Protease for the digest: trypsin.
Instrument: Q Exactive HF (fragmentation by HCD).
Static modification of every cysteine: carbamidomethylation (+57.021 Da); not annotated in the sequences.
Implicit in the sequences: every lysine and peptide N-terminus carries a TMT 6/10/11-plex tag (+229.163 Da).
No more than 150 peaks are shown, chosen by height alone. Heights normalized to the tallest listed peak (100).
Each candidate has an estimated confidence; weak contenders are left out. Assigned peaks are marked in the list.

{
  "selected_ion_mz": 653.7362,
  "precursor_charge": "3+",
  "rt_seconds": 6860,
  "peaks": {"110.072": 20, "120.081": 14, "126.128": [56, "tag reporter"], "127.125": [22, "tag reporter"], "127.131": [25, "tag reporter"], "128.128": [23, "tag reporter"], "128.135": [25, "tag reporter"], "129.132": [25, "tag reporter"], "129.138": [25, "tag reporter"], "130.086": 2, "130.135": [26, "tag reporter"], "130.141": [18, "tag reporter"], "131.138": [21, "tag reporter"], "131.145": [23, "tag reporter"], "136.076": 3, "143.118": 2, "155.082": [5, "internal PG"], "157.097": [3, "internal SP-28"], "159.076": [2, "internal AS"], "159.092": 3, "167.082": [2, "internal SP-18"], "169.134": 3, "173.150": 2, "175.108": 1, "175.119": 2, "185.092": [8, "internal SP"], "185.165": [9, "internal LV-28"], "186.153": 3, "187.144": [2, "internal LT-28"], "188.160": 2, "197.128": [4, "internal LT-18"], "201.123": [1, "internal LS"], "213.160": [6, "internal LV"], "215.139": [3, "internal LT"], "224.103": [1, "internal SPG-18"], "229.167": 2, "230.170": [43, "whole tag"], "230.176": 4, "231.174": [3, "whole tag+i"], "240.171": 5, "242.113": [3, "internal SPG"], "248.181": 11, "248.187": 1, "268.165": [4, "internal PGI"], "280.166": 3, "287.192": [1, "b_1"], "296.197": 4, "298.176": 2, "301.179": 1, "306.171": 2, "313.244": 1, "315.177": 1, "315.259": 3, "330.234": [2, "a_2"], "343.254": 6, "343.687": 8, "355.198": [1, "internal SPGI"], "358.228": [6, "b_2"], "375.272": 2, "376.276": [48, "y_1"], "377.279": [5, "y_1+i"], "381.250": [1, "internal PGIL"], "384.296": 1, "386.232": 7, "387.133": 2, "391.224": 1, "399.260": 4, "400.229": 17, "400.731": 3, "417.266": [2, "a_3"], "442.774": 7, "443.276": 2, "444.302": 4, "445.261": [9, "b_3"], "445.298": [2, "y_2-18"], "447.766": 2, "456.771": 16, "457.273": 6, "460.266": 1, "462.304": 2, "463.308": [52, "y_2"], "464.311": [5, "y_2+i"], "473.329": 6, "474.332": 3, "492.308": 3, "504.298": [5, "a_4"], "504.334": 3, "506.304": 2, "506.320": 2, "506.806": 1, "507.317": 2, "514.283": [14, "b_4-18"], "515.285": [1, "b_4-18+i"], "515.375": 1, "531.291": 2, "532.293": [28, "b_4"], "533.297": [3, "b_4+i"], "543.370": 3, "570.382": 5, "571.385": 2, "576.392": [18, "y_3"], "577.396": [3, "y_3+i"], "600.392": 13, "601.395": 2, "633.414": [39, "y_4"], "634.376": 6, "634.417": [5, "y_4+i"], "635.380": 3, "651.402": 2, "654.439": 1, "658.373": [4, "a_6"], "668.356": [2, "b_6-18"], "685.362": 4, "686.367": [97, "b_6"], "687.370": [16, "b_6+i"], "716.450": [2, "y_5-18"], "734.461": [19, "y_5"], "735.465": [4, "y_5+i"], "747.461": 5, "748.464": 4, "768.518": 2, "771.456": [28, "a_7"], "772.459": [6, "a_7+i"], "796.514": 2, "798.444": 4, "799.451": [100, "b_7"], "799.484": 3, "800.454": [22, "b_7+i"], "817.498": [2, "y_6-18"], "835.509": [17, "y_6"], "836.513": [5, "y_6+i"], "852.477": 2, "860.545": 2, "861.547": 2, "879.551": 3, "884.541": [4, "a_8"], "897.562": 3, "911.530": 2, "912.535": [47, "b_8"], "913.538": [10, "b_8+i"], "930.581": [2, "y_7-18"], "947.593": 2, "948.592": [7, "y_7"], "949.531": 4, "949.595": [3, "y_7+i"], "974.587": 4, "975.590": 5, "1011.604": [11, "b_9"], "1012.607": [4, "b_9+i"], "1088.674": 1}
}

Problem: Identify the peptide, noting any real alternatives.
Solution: GASSPGILVLTTGLSK
Chance of being right: 99%

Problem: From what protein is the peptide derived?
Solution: Rho guanine nucleotide exchange factor 7 (ARHGEF7, Q14155), residues 390 to 405.

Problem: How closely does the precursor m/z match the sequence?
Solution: Since the calculated m/z is 653.7345, the error works out to +2.5 ppm.

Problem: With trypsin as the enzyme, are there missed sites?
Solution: It has none.